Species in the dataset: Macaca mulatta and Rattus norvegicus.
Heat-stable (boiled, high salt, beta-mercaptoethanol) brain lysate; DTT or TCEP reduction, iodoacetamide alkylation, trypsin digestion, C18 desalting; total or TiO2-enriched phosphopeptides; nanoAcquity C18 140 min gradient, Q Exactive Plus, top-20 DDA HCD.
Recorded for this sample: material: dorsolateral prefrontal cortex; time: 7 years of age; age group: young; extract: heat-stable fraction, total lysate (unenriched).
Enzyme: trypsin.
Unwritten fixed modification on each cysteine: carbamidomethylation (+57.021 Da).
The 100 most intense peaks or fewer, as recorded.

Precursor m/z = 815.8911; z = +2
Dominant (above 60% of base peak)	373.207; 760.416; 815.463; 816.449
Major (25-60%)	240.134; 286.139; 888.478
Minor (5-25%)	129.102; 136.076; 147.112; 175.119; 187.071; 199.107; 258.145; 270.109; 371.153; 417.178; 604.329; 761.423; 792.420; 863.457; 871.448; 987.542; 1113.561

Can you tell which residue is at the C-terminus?
K, lysine.

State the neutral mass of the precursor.
The expression (m/z − 1.00728) × 2 evaluates to 1629.768 Da.

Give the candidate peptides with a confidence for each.
TPGDFSYAYQKPEK
Estimated confidence: firm, 99%
Runners-up: none

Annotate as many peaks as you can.
y1 147.112, y3 373.207, y6 792.420, y7 863.457, y9 1113.561, b2 199.107, b4 371.153, y1-H2O 129.102, y2-H2O 258.145, int(PGD) 270.109, int(PGDF) 417.178, Y immonium 136.076

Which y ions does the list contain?
y1, y3, y6, y7 and y9.